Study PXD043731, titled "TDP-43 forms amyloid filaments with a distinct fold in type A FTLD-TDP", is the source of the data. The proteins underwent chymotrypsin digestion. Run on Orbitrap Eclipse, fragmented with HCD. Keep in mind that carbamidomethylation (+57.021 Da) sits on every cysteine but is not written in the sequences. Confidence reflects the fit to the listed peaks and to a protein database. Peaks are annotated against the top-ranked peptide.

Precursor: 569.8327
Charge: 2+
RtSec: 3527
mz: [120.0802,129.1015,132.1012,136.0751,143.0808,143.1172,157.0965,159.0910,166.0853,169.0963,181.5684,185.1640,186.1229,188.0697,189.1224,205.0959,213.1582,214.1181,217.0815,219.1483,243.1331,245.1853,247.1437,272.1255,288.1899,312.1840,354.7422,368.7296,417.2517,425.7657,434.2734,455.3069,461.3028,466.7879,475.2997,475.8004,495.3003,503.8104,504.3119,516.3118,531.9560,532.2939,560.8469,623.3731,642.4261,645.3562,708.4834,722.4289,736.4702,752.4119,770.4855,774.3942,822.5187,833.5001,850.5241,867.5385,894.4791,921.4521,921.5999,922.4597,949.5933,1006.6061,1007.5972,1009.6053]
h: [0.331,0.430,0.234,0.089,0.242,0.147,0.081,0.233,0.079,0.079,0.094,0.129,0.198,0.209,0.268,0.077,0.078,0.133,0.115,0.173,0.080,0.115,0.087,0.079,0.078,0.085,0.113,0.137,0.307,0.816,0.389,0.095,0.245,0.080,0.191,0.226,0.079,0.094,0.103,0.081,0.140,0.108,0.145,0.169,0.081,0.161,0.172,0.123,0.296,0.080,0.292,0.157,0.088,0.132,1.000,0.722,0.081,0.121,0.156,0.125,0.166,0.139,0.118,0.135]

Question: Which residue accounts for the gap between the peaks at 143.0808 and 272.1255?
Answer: Difference 129.0447, in line with glutamate (E) (residue mass 129.0426).

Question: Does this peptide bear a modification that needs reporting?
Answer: No modifications to list.

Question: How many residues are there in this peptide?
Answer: Peptide length = 12 residues.

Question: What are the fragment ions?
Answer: y1 +L 132.1012, y2 +L 245.1853, y6 642.4261, y8 +GA 770.4855, y9 +P 867.5385, y9 2+ 434.2734, b2 +AA 143.0808, b3 +E 272.1255, b10 894.4791, y9-NH3 2+ 425.7657

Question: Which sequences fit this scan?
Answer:
1. AAEPGAARAVLL - 99%
Apparently also in the isolation window: KGIRPAINVGL (2+), giving b2 186.1229, y2 189.1224, y3 288.1899, b4 455.3069, b8 850.5241, b9 949.5933, b10 1006.6061, y10 1009.6053